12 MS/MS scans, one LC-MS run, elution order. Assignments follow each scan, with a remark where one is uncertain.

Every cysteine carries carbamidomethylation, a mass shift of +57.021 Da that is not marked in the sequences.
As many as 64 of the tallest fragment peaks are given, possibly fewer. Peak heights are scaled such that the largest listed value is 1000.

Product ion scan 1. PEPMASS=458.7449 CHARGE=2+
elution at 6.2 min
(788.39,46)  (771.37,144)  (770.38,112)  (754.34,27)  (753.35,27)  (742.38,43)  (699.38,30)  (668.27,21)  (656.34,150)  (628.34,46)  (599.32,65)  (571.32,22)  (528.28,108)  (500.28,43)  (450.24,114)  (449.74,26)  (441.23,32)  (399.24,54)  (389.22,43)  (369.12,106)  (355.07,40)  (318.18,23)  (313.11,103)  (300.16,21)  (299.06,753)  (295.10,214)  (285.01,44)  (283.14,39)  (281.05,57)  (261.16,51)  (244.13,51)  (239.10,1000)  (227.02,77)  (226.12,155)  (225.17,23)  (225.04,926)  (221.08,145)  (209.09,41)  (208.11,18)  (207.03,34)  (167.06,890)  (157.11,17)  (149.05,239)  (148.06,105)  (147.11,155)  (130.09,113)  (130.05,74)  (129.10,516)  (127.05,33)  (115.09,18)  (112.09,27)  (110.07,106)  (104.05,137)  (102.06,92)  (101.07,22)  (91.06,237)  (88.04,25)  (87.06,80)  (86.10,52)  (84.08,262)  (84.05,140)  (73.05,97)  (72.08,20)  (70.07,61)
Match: RLEEAGNK (confidence 0.90)
Modifications: none
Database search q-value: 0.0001
Order not fixed by the main ion series: R1-E3
Peaks accounted for:
84.05	E-18 immonium
84.08	K-17 immonium
86.10	L/I immonium
87.06	N immonium
102.06	E immonium
112.09	R-17 immonium
129.10	y1-18
130.09	y1-17
147.11	y1
244.13	y2-17
261.16	y2
300.16	b5^2
318.18	y3
389.22	y4
399.24	b3
449.74	precursor-18^2
450.24	precursor-17^2
500.28	a4
528.28	b4
571.32	a5
599.32	b5
628.34	a6
656.34	b6
742.38	a7
753.35	b7-17
770.38	b7

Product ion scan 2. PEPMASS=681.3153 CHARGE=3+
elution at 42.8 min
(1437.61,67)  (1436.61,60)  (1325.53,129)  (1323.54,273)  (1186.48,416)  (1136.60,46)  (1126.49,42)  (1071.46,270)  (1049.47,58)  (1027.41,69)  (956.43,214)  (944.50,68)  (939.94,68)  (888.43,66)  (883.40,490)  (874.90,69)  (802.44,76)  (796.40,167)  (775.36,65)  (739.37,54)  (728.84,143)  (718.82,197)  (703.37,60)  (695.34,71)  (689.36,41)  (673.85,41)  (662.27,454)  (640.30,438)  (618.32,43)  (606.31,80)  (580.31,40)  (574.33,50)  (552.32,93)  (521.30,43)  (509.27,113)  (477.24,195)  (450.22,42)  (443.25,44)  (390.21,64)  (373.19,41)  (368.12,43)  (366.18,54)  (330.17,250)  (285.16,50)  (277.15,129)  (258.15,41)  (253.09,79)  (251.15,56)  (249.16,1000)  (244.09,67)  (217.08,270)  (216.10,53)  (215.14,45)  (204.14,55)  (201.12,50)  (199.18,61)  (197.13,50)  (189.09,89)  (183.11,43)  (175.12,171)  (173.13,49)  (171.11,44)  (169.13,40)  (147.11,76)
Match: YISEILHDDCGVYSNTR (confidence 0.99)
Modifications: only the fixed ones
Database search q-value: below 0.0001
Order not fixed by the main ion series: S3-E4, N15-T16
Peaks accounted for:
173.13	internal IS-28
175.12	y1
183.11	internal IS-18
189.09	internal SE-28
201.12	internal IS
216.10	internal NT
217.08	internal SE
249.16	a2
251.15	internal LH
253.09	internal HD
277.15	b2
330.17	internal ISE
366.18	internal LHD
368.12	internal HDD
373.19	y3-17
390.21	y3
443.25	internal ISEI
477.24	y4
606.31	b5
640.30	y5
662.27	y11^2
718.82	y12^2
739.37	y6
775.36	y13^2
796.40	y7
883.40	y15^2
939.94	y16^2
956.43	y8
1071.46	y9
1186.48	y10
1323.54	y11
1436.61	y12
1437.61	y12 M+1

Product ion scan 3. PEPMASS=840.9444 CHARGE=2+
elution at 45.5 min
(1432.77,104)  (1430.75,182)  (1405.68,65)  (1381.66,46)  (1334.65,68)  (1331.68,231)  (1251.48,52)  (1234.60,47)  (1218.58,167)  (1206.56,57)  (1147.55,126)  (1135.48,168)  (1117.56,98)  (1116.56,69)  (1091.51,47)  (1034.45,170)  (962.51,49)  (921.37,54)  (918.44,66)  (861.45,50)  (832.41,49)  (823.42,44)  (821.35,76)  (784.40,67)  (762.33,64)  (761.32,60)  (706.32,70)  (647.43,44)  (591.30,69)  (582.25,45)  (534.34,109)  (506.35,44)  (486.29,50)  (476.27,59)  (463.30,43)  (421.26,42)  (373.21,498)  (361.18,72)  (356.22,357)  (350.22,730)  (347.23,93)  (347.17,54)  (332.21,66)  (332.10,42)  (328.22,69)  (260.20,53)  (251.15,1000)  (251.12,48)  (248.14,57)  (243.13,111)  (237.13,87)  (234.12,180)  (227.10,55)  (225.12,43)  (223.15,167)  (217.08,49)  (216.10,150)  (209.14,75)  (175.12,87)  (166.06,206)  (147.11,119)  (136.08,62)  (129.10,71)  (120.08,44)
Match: LHVIALNVDDDESIK (confidence 0.99)
Modifications: none
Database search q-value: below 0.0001
Order not fixed by the main ion series: N7-V8
Peaks accounted for:
129.10	y1-18
147.11	y1
209.14	internal HV-28
217.08	internal ES
223.15	a2
237.13	internal HV
251.15	b2
260.20	y2
332.21	b3-18
347.23	y3
350.22	b3
463.30	b4
476.27	y4
506.35	a5
534.34	b5
591.30	y5
647.43	b6
706.32	y6
784.40	y14^2
821.35	y7
1147.55	y10
1218.58	y11
1331.68	y12
1334.65	b12
1430.75	y13

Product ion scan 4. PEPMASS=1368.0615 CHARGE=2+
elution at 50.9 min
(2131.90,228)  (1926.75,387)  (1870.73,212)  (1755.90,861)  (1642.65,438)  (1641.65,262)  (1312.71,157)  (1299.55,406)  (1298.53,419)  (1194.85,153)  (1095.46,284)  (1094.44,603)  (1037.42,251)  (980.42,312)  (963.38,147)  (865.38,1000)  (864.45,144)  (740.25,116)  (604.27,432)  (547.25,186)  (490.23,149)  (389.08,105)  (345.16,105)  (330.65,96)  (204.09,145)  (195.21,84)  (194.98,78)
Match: TGGFGGGAGFGNNGGNDGFGGDGGFGGGEER (confidence 0.90)
Modifications: none
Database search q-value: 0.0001
Order not fixed by the main ion series: T1-F10, G11-N12, N13-D17, G18-F19, G21-D22, G23-F25, G28-R31
Peaks accounted for:
345.16	b4-18
490.23	y4
604.27	y6
865.38	y9
963.38	b12-17
980.42	b12
1037.42	y11
1094.44	y12
1298.53	y14
1641.65	b19
1642.65	b19 M+1
1870.73	b22
1926.75	y21

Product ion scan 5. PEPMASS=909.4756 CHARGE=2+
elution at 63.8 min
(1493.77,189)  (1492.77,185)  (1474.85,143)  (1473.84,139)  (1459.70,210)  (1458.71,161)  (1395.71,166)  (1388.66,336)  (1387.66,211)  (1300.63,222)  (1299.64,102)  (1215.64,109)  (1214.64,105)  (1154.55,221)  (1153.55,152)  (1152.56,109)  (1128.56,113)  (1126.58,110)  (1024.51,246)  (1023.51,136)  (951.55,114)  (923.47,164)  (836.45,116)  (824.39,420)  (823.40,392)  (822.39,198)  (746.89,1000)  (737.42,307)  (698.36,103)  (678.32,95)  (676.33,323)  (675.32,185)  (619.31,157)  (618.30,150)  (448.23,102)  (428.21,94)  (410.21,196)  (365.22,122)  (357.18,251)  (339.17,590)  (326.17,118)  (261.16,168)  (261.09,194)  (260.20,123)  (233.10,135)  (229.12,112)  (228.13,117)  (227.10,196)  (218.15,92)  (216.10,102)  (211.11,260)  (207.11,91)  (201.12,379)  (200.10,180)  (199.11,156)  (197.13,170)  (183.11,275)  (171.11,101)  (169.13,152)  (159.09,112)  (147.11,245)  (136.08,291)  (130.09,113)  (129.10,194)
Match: VPEPPTAIEQVYEFAK (confidence 0.90)
Modifications: none
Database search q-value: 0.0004
Order not fixed by the main ion series: V1-P2, P5-A7, I8-E13
Peaks accounted for:
129.10	y1-18
130.09	y1-17
136.08	Y immonium
147.11	y1
169.13	a2
197.13	b2
201.12	y2-17
218.15	y2
326.17	b3
339.17	internal EQV-18
357.18	internal EQV
365.22	y3
698.36	y12^2
746.89	y13^2
1126.58	y9
1395.71	y12
1492.77	y13
1493.77	y13 M+1

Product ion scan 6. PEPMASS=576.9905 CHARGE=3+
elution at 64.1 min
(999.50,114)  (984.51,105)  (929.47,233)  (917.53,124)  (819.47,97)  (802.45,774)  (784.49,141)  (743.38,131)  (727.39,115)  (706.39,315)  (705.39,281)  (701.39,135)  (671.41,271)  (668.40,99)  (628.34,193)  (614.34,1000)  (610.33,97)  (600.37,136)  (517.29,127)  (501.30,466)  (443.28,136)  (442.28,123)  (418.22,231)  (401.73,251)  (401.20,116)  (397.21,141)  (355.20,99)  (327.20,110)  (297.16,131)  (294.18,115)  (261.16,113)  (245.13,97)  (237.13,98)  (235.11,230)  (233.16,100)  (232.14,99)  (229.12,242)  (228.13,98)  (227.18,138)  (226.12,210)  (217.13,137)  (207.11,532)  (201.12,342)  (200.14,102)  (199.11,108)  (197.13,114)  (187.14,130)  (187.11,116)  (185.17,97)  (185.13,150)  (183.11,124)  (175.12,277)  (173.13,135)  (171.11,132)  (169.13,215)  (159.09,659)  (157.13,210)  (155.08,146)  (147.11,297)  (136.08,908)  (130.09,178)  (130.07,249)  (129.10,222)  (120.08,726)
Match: IDVSVAGVSVPGAPFSVK (confidence 0.90)
Modifications: none
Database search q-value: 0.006
Order not fixed by the main ion series: I1-D2, S4-V10, G12-V17
Peaks accounted for:
120.08	F immonium
129.10	y1-18
130.09	y1-17
147.11	y1
201.12	a2
226.12	internal PGA
228.13	internal VAG
229.12	b2
327.20	internal VAGV
397.21	b4-18
401.73	y8^2
701.39	y15^2
705.39	y7
802.45	y8

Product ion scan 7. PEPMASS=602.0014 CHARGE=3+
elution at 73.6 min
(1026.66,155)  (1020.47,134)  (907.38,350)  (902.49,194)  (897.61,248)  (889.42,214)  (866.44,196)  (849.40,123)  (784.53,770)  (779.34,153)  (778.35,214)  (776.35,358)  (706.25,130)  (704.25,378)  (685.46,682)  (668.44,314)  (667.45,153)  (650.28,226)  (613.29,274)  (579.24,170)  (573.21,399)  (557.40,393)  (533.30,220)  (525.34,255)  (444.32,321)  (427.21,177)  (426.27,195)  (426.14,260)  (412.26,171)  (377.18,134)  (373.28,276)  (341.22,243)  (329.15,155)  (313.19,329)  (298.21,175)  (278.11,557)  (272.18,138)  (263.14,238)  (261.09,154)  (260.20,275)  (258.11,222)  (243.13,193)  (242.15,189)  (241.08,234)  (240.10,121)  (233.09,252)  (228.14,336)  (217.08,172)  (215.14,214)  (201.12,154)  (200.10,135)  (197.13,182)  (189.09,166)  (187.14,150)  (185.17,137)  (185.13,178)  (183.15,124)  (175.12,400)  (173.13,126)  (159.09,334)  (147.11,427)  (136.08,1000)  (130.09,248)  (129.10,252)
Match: YNVDSAQELVQLALIK (confidence 0.99)
Modifications: none
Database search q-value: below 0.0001
Order not fixed by the main ion series: Y1-N2, D4-S5
Peaks accounted for:
129.10	y1-18
130.09	y1-17
136.08	Y immonium
147.11	y1
185.13	internal LA
187.14	y3^2
200.10	internal AQ
215.14	internal EL-28
228.14	internal VQ
240.10	internal QE-18
242.15	internal QL
243.13	internal EL
258.11	internal QE
260.20	y2
261.09	b2-17
278.11	b2
298.21	internal LAL
313.19	internal QLA
329.15	internal NVD
341.22	internal LVQ
373.28	y3
377.18	b3
412.26	internal VQLA
426.27	internal QLAL
444.32	y4
557.40	y5
579.24	b5
650.28	b6
668.44	y6-17
685.46	y6
778.35	b7
784.53	y7
897.61	y8
902.49	precursor^2
907.38	b8
1020.47	b9
1026.66	y9

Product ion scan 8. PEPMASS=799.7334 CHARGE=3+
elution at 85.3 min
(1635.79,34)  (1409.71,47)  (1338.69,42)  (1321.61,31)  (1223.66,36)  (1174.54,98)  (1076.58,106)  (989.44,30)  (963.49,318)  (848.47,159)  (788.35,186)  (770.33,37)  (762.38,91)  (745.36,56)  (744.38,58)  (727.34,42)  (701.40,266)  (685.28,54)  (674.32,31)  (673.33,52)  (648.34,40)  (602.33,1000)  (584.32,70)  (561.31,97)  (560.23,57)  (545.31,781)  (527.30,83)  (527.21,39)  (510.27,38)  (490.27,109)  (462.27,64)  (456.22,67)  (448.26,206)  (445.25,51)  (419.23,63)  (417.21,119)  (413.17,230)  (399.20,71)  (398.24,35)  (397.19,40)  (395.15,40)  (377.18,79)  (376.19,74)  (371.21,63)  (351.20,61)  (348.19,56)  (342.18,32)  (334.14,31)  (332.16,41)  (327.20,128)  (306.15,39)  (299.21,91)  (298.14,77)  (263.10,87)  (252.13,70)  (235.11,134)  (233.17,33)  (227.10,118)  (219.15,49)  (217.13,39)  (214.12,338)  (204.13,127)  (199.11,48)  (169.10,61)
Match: AAALYASNPEADFLDFVGPPFGK (confidence 0.99)
Modifications: none
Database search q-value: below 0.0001
Order not fixed by the main ion series: P9-E10, G22-K23
Peaks accounted for:
199.11	internal PE-28
204.13	y2
214.12	b3
227.10	internal PE
235.11	internal YA
252.13	internal GPP
263.10	internal DF
298.14	internal PEA
299.21	a4
327.20	b4
334.14	internal ADF
342.18	internal PPF
348.19	internal ALY
351.20	y3
376.19	internal DFL
399.20	internal GPPF
413.17	internal PEAD
419.23	internal AALY
448.26	y4
462.27	a5
490.27	b5
545.31	y5
560.23	internal PEADF
561.31	b6
602.33	y6
648.34	b7
701.40	y7
745.36	b8-17
762.38	b8
848.47	y8
963.49	y9
1076.58	y10
1174.54	b12
1223.66	y11
1321.61	b13
1338.69	y12
1409.71	y13

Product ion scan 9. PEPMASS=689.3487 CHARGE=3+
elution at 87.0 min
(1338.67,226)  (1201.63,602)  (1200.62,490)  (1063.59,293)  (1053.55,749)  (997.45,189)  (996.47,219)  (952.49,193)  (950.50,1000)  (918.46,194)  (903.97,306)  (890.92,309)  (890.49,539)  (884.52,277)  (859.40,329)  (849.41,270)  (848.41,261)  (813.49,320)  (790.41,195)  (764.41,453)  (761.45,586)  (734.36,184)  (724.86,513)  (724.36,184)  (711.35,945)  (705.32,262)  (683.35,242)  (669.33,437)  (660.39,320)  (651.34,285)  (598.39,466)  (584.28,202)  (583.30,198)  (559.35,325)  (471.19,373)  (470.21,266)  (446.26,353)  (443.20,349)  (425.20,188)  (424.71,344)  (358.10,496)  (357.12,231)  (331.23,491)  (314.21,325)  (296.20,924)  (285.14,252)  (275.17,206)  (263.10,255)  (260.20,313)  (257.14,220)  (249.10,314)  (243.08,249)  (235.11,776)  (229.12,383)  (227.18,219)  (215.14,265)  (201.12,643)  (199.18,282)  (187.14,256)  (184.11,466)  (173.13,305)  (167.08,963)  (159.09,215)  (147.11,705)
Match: QMDLLQHFYETTLDALK (confidence 0.99)
Modifications: none
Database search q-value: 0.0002
Order not fixed by the main ion series: Q1-M2, D3-H7
Peaks accounted for:
147.11	y1
187.14	internal TL-28
199.18	internal LL-28
201.12	internal DL-28
215.14	internal TL
227.18	internal LL
229.12	internal DL
243.08	b2-17
257.14	internal HF-28
260.20	y2
285.14	internal HF
314.21	y3-17
331.23	y3
357.12	b3-18
358.10	b3-17
424.71	b7-18^2
425.20	b7-17^2
446.26	y4
470.21	b4-18
471.19	b4-17
559.35	y5
583.30	b5-18
660.39	y6
683.35	precursor-18^3
711.35	b6-18
724.36	y12-18^2
724.86	y12-17^2
761.45	y7
848.41	b7-18
849.41	b7-17
859.40	b14-18^2
890.49	y8
903.97	y15^2
996.47	b8-17
1053.55	y9
1200.62	y10
1201.63	y10 M+1
Likely co-fragmented peptide: DFGGLMLLATCAGSAPLLQK/3 at m/z 688.36, with b2 263.10, y2 275.17, y5 598.39, b7 734.36, y8 813.49, y9 884.52

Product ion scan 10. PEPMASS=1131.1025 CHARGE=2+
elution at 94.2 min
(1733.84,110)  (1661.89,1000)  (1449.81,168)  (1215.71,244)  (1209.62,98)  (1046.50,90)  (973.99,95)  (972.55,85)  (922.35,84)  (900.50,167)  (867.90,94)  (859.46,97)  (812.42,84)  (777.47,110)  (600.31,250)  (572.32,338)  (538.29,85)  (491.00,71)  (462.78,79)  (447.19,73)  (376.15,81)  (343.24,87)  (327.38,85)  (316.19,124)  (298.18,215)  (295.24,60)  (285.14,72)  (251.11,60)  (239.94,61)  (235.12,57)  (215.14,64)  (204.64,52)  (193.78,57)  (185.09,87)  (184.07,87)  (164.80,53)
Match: TTLFHPDYAPLVELLQTFR (confidence 0.90)
Modifications: none
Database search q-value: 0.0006
Order not fixed by the main ion series: T1-L3, F4-H5, P6-D7, Y8-A9, P10-R19
Peaks accounted for:
185.09	b2-18
215.14	internal TL
235.12	internal HP
285.14	internal FH
298.18	b3-18
316.19	b3
447.19	internal PDYA
572.32	a5
600.31	b5
1046.50	b9
1215.71	y10
1449.81	y12
1661.89	y14

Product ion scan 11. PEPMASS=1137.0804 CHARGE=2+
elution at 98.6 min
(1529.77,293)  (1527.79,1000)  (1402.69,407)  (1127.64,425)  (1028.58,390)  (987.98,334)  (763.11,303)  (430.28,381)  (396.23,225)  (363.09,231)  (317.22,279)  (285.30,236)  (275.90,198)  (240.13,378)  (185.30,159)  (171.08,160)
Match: GVTATGCVGEDVVQLLEDAIAR (confidence 0.60) or anything else (confidence 0.40)
Peaks accounted for:
240.13	b3-18
430.28	y4
1028.58	y9
1127.64	y10
1527.79	y14

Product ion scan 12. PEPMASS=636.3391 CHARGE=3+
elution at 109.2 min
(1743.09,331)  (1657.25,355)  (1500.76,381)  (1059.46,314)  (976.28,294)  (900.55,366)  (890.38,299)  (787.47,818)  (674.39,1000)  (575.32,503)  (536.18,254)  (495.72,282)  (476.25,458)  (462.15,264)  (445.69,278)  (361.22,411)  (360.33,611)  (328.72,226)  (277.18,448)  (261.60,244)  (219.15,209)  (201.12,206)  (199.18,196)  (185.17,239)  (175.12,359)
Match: FVCDLDASVLLVVDSVR (confidence 0.90)
Modifications: only the fixed ones
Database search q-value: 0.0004
Order not fixed by the main ion series: F1-V9, S15-V16
Peaks accounted for:
175.12	y1
219.15	a2
361.22	y3
476.25	y4
575.32	y5
674.39	y6
787.47	y7
890.38	b8-18
900.55	y8

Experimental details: Protease: trypsin. Fragmentation | HCD.